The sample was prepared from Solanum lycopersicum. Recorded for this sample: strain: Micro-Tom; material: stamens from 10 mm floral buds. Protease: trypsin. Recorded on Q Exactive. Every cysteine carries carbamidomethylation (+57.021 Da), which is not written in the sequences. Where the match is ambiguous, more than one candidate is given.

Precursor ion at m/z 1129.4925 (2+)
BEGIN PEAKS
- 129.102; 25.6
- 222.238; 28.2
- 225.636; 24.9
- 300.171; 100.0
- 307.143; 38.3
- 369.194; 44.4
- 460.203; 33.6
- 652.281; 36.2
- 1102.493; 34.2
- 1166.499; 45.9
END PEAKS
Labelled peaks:
  307.143 y2
  652.281 y5
  1166.499 y10
  300.171 b2
  460.203 b3
  129.102 y1-18
First choice: IWCFGPETTGPNM[Oxidation]VVDMCK
Probability correct: 0.85
Close rivals: n/a
Modified residues: oxidation on M13 | Monoisotopic mass: 2256.9676 Da | Matched intensity: 68% | Bond coverage: 5 of 18 | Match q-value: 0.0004 | Observed mass: 2256.970 Da